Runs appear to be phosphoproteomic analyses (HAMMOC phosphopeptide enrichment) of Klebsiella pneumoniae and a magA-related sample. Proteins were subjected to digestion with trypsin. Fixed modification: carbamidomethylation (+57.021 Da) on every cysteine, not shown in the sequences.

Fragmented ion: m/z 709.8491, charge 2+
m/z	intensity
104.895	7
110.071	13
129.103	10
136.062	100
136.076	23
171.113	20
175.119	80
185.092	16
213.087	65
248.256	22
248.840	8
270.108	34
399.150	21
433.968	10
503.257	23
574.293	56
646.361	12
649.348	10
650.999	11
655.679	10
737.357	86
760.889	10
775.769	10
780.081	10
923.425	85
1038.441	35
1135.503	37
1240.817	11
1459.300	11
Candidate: LGIPDGEYAAAADR (prob. 99%)
Modifications: none; Molecular formula: C61H95N17O22; Intensity explained: 69%; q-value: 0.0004; Residues whose order the peaks leave open: L1-G2, G6-E7, A10-D13
Explained peaks: y1 (175.119) | y5 (503.257) | y6 (574.293) | y7 (737.357) | y9 (923.425) | y10 (1038.441) | y11 (1135.503) | b2 (171.113) | int. PD-28 (185.092) | int. PD (213.087) | int. PDG (270.108) | int. PDGE (399.150) | Imm-Y (136.076)